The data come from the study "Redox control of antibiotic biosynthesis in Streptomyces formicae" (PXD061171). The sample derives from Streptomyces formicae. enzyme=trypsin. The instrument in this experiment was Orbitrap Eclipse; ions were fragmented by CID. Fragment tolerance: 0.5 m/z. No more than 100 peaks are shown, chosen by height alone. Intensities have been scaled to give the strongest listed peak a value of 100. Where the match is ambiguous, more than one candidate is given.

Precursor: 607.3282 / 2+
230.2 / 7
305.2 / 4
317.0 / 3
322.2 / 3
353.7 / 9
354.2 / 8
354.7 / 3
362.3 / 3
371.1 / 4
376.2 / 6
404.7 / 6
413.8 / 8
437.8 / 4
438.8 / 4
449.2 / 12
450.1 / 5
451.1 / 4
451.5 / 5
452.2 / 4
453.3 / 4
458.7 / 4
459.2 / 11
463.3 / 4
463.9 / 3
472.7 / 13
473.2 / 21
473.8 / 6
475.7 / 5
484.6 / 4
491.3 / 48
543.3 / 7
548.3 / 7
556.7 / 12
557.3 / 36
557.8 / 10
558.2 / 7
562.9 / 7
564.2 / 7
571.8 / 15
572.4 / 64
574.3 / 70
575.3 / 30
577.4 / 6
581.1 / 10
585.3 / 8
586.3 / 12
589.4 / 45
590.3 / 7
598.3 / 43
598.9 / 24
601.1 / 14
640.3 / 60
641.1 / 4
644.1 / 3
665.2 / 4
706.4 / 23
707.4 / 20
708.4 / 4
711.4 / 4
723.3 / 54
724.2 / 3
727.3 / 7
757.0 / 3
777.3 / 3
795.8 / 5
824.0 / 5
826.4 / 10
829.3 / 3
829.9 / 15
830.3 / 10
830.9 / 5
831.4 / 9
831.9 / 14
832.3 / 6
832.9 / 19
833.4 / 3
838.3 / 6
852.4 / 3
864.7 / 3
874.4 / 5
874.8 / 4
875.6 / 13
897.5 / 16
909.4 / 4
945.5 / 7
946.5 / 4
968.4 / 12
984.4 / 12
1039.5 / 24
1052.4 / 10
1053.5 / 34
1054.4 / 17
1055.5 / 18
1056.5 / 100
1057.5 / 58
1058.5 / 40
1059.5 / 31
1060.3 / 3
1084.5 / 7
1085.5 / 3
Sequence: [TMTpro]-GYDSVAAAR, 0.99
Formula: C46[13C]7H85N13[15N]2O17; Calculated monoisotopic mass: 1212.6423 Da; Precursor error: -0.4 ppm; Share of listed intensity explained: 20%; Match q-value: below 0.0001; Protein match: Membrane protein (KY5_3876c, A0A291QBP4); Location: 90-98; Species: Streptomyces formicae; Order taken from the database: Y2-D3
Identified fragments:
- 317.0: y_3
- 362.3: b_1
- 574.3: y_6
- 575.3: y_6 M+1
- 598.3: p-H2O++
- 640.3: b_3
- 641.1: b_3 M+1
- 727.3: b_4
- 826.4: b_5
- 852.4: y_8
- 897.5: b_6
- 968.4: b_7
- 1039.5: b_8